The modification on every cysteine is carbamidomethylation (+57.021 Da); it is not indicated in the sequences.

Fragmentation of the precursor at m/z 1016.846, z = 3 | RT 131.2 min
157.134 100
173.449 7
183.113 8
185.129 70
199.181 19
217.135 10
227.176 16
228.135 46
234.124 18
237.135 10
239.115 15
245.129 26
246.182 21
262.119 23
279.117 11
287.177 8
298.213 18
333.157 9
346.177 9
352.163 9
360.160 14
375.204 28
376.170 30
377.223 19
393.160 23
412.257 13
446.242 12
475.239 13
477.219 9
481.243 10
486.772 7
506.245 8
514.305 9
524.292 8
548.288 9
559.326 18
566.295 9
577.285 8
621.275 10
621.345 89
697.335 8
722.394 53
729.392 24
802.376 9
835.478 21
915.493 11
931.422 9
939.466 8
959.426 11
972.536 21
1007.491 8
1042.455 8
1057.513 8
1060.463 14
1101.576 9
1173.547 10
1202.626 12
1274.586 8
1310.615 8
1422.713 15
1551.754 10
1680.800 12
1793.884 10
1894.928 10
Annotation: 246.182: y2 +VK, 377.223: y3 +M, 524.292: y4 +F, 621.345: y5 +P, 722.394: y6 +T, 835.478: y7 +I, 972.536: y8 +H, 486.772: y8(2+), 1101.576: y9 +E, 1202.626: y10 +T, 1422.713: y12 +GY, 1551.754: y13 +E, 1680.800: y14 +E, 1793.884: y15 +L, 1894.928: y16 +T, 185.129: b2 +AI, 298.213: b3 +I, 412.257: b4 +N, 559.326: b5 +F, 1007.491: y17-H2O(2+), 1057.513: y18-NH3(2+), 157.134: a2, 199.181: II-CO internal, 217.135: PF-CO internal, 227.176: II internal, 228.135: IN internal, 234.124: NF-CO internal, 237.135: VH internal, 239.115: HT internal, 245.129: PF internal, 262.119: NF internal, 279.117: FM internal, 346.177: TPF internal, 352.163: DVH internal, 360.160: MLD internal, 375.204: INF internal, 376.170: PFM internal, 393.160: NFM internal, 475.239: PFMV internal, 477.219: TPFM internal, 481.243: HTLE internal, 506.245: INFM internal
Interpretation: AIINFMLDVHTLEEGYTEHITPFMVK
Match probability: 50%
Other candidates: ALINFMLDVHTLEEGYTEHITPFMVK (prob. 50%)

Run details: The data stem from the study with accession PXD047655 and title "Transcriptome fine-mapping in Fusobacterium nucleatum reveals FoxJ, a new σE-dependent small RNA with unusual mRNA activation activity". The origin of the sample is Fusobacterium nucleatum subsp. nucleatum ATCC 23726. Sample conditions: strain: ATCC 23726; material: cells; genome: NZ_CP028109.1. Cleaved with trypsin. Run on Orbitrap Fusion, fragmented with HCD.